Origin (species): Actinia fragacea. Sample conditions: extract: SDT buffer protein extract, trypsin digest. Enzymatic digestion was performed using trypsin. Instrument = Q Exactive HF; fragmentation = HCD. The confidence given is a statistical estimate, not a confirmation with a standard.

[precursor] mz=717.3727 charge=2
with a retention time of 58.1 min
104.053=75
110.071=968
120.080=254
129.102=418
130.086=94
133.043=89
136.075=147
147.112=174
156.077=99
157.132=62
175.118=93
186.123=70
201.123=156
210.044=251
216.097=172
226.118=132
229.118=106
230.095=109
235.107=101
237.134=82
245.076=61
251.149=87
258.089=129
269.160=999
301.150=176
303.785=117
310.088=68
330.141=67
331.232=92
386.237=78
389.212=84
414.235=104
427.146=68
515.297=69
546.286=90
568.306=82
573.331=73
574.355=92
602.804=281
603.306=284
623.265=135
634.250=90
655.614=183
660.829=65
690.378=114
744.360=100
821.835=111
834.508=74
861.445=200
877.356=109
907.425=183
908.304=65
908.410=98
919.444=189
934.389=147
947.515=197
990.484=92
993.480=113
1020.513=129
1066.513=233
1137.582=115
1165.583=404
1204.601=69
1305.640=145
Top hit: KGDILYNDFVHL
Conf.: 99%
Molecular formula: C67H100N16O19
Calculated mass: 1432.7351 Da
Bond coverage: 9 of 11
Protein: Myosin regulatory light polypeptide 9-like (LOC116288977, A0A6P8H882)
Location: 153-164
Precursor neutral mass: 1432.731 Da
Termini: one end was not made by the enzyme
Assigned peaks: 110.07 Imm-H, 120.08 Imm-F, 136.08 Imm-Y, 186.12 b2, 201.12 int. DI-CO, 229.12 int. DI, 237.13 int. VH, 251.15 y2-H2O, 269.16 y2, 301.15 b3, 386.24 a4, 414.24 b4, 515.30 y4, 690.38 b6, 744.36 y6, 907.43 y7, 919.44 b8, 1020.51 y8, 1066.51 b9, 1137.58 a10, 1165.58 b10, 1305.64 y11